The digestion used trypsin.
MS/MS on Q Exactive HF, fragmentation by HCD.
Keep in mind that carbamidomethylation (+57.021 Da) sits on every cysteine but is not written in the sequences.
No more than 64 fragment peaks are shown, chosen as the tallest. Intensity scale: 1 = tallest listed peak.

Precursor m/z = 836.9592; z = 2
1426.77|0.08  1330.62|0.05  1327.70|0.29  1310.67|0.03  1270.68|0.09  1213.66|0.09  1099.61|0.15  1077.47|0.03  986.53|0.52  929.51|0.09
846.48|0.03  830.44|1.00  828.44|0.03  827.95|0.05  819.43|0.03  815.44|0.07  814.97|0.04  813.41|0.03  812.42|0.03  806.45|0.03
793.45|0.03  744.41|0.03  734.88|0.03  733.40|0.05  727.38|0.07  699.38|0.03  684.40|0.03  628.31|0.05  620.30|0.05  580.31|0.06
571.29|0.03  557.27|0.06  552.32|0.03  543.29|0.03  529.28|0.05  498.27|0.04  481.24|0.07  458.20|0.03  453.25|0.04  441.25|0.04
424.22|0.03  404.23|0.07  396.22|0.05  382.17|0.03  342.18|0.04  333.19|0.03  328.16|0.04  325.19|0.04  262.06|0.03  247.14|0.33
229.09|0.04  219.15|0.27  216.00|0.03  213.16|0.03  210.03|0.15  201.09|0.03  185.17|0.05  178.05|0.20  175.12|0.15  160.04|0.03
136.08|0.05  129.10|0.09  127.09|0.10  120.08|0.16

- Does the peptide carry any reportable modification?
  No, none to report.

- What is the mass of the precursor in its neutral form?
  Result 1671.904 Da; calc: (m/z − 1.00728) × 2.

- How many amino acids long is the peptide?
  17 residues.

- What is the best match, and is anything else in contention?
  VFVGGNLGVPLSEAASR
Confidence in the match: high
Not ruled out: none

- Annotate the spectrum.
  * 120.08 = imm F
* 175.12 = y1
* 201.09 = EA internal
* 219.15 = a2
* 229.09 = GGN internal
* 247.14 = b2
* 328.16 = VGGN internal
* 333.19 = y3
* 342.18 = GGNL internal
* 404.23 = y4
* 557.27 = b6-NH3
* 620.30 = y6
* 727.38 = b8-NH3
* 744.41 = b8
* 812.42 = y8-H2O
* 813.41 = y8-NH3
* 827.95 = parent-H2O++
* 828.44 = parent-NH3++
* 830.44 = y8
* 929.51 = y9
* 986.53 = y10
* 1099.61 = y11
* 1213.66 = y12
* 1270.68 = y13
* 1310.67 = y14-NH3
* 1327.70 = y14
* 1426.77 = y15

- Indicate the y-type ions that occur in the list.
  y1, y3, y4, y6, y8, y9, y10, y11, y12, y13, y14 and y15.

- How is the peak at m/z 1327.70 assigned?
  mz=1327.70; ion=y14; description=the last 14 residues (GGNLGVPLSEAASR), charge 1+

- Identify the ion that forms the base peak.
  Identity of m/z 830.44: y8 - the last 8 residues (PLSEAASR), charge 1+.

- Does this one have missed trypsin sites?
  There are none.